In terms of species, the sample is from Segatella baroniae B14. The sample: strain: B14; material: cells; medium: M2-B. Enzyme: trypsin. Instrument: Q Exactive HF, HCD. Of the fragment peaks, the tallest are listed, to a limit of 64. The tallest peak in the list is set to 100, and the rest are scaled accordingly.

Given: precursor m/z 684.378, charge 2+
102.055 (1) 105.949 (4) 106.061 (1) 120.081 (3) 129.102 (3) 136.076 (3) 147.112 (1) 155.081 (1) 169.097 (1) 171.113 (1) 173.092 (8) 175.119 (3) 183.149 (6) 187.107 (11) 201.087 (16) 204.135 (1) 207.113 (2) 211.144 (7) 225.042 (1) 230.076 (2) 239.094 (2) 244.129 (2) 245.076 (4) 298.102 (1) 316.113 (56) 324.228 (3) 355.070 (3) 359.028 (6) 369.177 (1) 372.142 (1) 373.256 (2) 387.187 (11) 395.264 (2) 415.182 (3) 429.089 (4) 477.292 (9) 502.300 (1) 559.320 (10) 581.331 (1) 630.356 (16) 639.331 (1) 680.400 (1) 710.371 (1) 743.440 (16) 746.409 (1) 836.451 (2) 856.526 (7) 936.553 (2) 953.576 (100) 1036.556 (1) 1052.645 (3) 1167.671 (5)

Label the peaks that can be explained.
m/z 175.119: y1 +R
m/z 373.256: y3 +VV
m/z 502.300: y4 +E
m/z 559.320: y5 +G
m/z 630.356: y6 +A
m/z 743.440: y7 +L
m/z 856.526: y8 +L
m/z 953.576: y9 +P
m/z 477.292: y9^2
m/z 1052.645: y10 +V
m/z 1167.671: y11 +D
m/z 201.087: b2 +AE
m/z 316.113: b3 +D
m/z 415.182: b4 +V
m/z 936.553: y9-NH3
m/z 298.102: b3-H2O
m/z 173.092: a2
m/z 387.187: a4
m/z 183.149: int PL-CO
m/z 211.144: int PL
m/z 245.076: int ED
m/z 324.228: int PLL
m/z 395.264: int PLLA
m/z 581.331: int PLLAGE
m/z 102.055: E immonium

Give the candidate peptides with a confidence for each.
AEDVPLLAGEVVR (99%)